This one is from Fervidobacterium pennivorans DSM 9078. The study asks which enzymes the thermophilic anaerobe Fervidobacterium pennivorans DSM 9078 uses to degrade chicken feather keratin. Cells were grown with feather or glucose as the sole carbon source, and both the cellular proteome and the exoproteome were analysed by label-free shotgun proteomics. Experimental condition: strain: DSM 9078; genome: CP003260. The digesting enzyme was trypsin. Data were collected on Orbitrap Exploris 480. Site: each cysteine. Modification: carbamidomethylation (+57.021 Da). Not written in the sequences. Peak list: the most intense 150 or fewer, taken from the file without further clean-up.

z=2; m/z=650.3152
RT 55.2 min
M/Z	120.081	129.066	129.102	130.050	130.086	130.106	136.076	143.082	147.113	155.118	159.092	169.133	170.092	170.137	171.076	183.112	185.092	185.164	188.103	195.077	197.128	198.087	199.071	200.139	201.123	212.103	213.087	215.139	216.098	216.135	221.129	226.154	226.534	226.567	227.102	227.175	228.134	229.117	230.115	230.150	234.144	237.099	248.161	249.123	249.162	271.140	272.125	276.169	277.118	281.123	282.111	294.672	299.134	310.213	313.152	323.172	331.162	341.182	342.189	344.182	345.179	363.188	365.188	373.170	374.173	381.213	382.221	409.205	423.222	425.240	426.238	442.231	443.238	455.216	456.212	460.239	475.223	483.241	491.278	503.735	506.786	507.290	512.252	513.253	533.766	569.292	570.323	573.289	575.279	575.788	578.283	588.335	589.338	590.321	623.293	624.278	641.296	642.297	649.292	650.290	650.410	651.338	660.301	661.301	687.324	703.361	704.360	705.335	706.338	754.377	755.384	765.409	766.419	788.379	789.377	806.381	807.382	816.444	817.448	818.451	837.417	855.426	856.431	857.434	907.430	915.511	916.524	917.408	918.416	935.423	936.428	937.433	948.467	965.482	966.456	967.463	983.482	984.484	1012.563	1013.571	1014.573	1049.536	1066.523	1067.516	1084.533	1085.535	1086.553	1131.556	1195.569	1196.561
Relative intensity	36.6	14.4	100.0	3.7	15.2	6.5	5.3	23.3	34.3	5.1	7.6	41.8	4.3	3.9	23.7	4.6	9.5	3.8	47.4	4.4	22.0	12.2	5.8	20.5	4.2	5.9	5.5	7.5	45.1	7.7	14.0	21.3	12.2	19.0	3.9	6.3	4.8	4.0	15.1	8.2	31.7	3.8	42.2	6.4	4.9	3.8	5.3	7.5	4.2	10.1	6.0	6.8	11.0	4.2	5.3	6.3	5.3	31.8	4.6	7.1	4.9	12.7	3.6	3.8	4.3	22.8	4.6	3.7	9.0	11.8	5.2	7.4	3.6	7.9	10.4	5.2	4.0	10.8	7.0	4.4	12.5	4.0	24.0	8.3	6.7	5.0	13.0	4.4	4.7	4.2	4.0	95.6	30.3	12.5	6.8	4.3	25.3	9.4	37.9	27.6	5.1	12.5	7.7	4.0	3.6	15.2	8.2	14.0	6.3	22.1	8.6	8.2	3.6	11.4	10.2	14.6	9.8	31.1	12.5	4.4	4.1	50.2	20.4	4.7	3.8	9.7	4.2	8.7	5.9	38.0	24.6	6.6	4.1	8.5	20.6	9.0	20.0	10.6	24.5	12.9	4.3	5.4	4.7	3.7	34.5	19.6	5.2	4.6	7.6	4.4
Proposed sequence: NTTQTLEMFSK (confidence 99%)
Elemental formula: C55H90N14O20S
Mass error: -1.4 ppm
Backbone bonds with an ion: 9 of 10
Taxon: Fervidobacterium pennivorans
Measured neutral mass: 1298.616 Da
Order not fixed by the main ion series: N1-T2
Fragment matches: 120.08 is immonium F | 129.10 is y1-H2O | 130.09 is y1-NH3 | 130.11 is y1-H2O M+1 | 147.11 is y1 | 188.10 is a2 | 198.09 is b2-H2O | 199.07 is b2-NH3 | 216.10 is b2 | 216.14 is y2-H2O | 234.14 is y2 | 299.13 is b3-H2O | 313.15 is int TTQ-H2O | 331.16 is int TTQ | 344.18 is int TLE | 374.17 is int LEM | 381.21 is y3 | 475.22 is int TLEM | 483.24 is y8-H2O^2+ | 512.25 is y4 | 513.25 is y4 M+1 | 533.77 is y9-H2O^2+ | 641.30 is y5 | 642.30 is y5 M+1 | 754.38 is y6 | 755.38 is y6 M+1 | 788.38 is b7 | 789.38 is b7 M+1 | 837.42 is y7-H2O | 855.43 is y7 | 856.43 is y7 M+1 | 857.43 is y7 M+2 | 965.48 is y8-H2O | 966.46 is y8-NH3 | 967.46 is y8-NH3 M+1 | 983.48 is y8 | 984.48 is y8 M+1 | 1066.52 is y9-H2O | 1084.53 is y9 | 1085.54 is y9 M+1
Probable second peptide in the scan: AGFKWDTEPVIDPKDTK, charge 3, m/z 649.67; its peaks: 129.07 is b2 | 248.16 is y2 | 363.19 is y3 | 491.28 is y4 | 588.34 is y5 | 703.36 is y6 | 705.34 is b6 | 806.38 is b7 | 816.44 is y7 | 915.51 is y8 | 935.42 is b8 | 1012.56 is y9